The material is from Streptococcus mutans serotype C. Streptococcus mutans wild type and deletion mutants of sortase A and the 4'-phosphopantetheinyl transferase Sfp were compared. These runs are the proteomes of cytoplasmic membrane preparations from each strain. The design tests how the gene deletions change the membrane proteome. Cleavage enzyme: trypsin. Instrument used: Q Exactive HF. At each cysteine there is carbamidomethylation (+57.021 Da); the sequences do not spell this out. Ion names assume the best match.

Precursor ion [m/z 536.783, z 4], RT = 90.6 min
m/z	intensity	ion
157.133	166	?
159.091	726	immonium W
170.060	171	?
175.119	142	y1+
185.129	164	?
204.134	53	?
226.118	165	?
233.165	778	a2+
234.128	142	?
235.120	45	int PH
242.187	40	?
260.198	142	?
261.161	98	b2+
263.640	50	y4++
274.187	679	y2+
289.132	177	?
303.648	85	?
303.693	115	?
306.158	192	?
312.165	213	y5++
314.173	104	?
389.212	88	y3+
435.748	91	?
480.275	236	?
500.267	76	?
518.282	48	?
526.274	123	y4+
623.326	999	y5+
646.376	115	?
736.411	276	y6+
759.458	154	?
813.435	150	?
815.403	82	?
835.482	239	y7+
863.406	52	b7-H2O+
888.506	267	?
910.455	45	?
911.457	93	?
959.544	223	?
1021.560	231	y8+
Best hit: FIWFGETNKWVIPHDVR
Reliability: very strong
PTMs: none
Chemical formula: C104H146N26O24
Calculated monoisotopic mass: 2143.1003 Da
Matched intensity: 59%
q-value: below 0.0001
Protein's organism: Streptococcus mutans
Neutral mass: 2143.103 Da
Stretches of unproven order: F1-I2, W3-K9